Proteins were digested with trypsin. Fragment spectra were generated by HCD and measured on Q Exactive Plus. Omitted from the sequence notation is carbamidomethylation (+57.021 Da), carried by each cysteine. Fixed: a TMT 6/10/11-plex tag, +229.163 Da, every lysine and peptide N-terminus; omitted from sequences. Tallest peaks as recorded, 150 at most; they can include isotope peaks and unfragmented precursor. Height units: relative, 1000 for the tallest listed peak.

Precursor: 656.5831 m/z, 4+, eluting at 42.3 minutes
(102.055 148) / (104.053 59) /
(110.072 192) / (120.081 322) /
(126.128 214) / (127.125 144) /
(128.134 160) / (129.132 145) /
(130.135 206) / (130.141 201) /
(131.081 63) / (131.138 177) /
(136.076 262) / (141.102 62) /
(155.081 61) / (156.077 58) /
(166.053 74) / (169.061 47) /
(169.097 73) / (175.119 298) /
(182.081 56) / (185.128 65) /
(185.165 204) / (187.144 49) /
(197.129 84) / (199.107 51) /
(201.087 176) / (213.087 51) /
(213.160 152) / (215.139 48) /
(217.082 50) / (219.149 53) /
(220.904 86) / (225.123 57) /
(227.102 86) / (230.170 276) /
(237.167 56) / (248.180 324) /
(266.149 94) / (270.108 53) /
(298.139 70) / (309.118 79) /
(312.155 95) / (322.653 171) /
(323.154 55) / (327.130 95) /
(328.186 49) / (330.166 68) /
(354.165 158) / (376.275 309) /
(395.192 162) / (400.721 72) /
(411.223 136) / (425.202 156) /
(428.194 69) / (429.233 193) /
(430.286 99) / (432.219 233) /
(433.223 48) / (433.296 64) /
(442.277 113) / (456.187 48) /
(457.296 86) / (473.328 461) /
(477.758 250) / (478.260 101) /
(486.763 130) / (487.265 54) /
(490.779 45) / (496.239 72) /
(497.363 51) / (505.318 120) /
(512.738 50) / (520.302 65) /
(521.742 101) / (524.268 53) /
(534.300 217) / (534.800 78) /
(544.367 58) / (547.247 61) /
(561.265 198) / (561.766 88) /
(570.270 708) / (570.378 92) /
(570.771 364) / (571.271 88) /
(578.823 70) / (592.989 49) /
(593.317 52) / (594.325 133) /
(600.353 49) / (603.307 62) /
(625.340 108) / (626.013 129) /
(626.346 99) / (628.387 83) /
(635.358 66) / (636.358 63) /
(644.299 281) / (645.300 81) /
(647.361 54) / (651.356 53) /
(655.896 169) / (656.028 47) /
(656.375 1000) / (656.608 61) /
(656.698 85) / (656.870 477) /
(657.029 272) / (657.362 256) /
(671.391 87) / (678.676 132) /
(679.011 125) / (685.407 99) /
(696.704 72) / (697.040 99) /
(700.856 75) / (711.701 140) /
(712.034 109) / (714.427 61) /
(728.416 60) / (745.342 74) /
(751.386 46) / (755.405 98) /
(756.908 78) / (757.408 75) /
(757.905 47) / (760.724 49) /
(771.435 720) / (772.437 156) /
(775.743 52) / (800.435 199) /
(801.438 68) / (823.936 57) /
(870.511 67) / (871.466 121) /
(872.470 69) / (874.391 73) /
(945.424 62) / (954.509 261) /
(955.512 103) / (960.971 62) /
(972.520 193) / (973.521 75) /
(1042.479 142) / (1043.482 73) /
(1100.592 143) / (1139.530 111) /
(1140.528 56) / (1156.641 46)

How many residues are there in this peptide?
Number of residues: 24.

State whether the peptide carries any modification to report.
No.

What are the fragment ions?
imm E = 102.055, reporter = 126.128, reporter = 127.125, reporter = 128.134, reporter = 129.132, reporter = 130.135, reporter = 130.141, reporter = 131.138, y1 = 175.119, tag ion = 230.170, internal APP = 266.149, internal PAE = 298.139, y6++ = 322.653, y6++ 13C = 323.154, internal PPAE = 395.192, y4 = 432.219, y4 13C = 433.223, b2 = 457.296, internal PPAET = 496.239, y10-H2O++ = 512.738, y10++ = 521.742, y5 = 547.247, y11-H2O++ = 561.265, y11-H2O++ 13C = 561.766, y11++ = 570.270, b3 = 570.378, y11++ 13C = 570.771, y11++ 13C2 = 571.271, y6 = 644.299, y6 13C = 645.300, b4 = 685.407, y7 = 745.342, a5 = 772.437, b5 = 800.435, b5 13C = 801.438, b6 = 871.466, b6 13C = 872.470, y8 = 874.391, y9 = 945.424, b7-H2O = 954.509, b7-H2O 13C = 955.512, b7 = 972.520, b7 13C = 973.521, y10 = 1042.479, y10 13C = 1043.482, y11 = 1139.530, y11 13C = 1140.528, b9 = 1156.641

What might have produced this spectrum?
NLLDDATLAEAGAPPAETPDAGER
Confidence in the match: 99%

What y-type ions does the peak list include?
y1, y4, y5, y6, y7, y8, y9, y10 and y11.